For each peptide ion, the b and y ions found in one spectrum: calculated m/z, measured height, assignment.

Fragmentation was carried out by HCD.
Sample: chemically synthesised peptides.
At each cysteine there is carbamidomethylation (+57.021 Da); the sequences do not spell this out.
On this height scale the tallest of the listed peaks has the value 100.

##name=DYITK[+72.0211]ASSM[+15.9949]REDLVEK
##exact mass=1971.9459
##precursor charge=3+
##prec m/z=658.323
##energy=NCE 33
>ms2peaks
1) 147.1128 / 94% <y1>
2) 276.1554 / 45% <y2>
3) 279.0975 / 87% <b2>
4) 302.1711 / 22% <y5++>
5) 375.2238 / 16% <y3>
6) 392.1816 / 12% <b3>
7) 488.3079 / 16% <y4>
8) 518.2606 / 11% <y8++>
9) 605.2926 / 17% <y10++>
10) 640.8112 / 33% <y11++>
11) 740.8692 / 39% <y12++>
12) 791.3931 / 100% <y13++>
13) 847.9351 / 45% <y14++>
14) 938.4465 / 8% <b8>
15) 1280.6151 / 20% <y11>

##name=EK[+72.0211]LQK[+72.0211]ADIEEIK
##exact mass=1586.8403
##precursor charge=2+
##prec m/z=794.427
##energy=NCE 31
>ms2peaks
1) 147.1128 / 44% <y1>
2) 260.1969 / 31% <y2>
3) 330.1660 / 100% <b2>
4) 389.2395 / 19% <y3>
5) 443.2500 / 37% <b3>
6) 479.2480 / 1% <b7++>
7) 518.2820 / 27% <y4>
8) 571.3086 / 6% <b4>
9) 573.3060 / 4% <y9++>
10) 629.8481 / 7% <y10++>
11) 631.3661 / 29% <y5>
12) 729.9061 / 3% <y11++>
13) 746.3931 / 38% <y6>
14) 771.4247 / 9% <b5>
15) 817.4302 / 83% <y7>
16) 842.4618 / 4% <b6>
17) 957.4888 / 2% <b7>
18) 1017.5463 / 67% <y8>
19) 1070.5729 / 2% <b8>
20) 1145.6049 / 37% <y9>
21) 1258.6890 / 53% <y10>
22) 1328.6580 / 1% <b10>
23) 1441.7421 / 1% <b11>

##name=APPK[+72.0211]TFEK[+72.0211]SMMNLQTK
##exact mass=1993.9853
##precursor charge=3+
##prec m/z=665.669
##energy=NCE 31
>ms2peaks
1) 147.1128 / 100% <y1>
2) 169.0972 / 47% <b2>
3) 248.1605 / 29% <y2>
4) 266.1499 / 5% <b3>
5) 284.1605 / 1% <b5++>
6) 367.6969 / 2% <y6++>
7) 376.2191 / 35% <y3>
8) 433.2172 / 4% <y7++>
9) 466.2660 / 26% <b4>
10) 489.3031 / 24% <y4>
11) 522.2740 / 24% <b8++>
12) 567.3137 / 23% <b5>
13) 576.7912 / 7% <y9++>
14) 603.3461 / 58% <y5>
15) 714.3821 / 20% <b6>
16) 734.3865 / 94% <y6>
17) 753.8520 / 4% <b12++>
18) 810.3940 / 2% <b13++>
19) 843.4247 / 34% <b7>
20) 865.4270 / 27% <y7>
21) 865.4286 / 27% <y13++>
22) 952.4590 / 47% <y8>
23) 962.4814 / 9% <y15++>
24) 1043.5408 / 11% <b8>
25) 1130.5729 / 15% <b9>
26) 1152.5752 / 2% <y9>
27) 1261.6133 / 6% <b10>

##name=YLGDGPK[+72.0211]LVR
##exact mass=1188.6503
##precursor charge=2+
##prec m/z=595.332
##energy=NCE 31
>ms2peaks
1) 175.1190 / 16% <y1>
2) 274.1874 / 10% <y2>
3) 277.1547 / 20% <b2>
4) 334.1761 / 3% <b3>
5) 342.7238 / 4% <y5++>
6) 371.2345 / 8% <y6++>
7) 387.2714 / 4% <y3>
8) 428.7480 / 2% <y7++>
9) 449.2031 / 3% <b4>
10) 513.8007 / 3% <y9++>
11) 587.3875 / 1% <y4>
12) 684.4403 / 11% <y5>
13) 741.4617 / 47% <y6>
14) 856.4887 / 10% <y7>
15) 913.5101 / 100% <y8>
16) 1026.5942 / 8% <y9>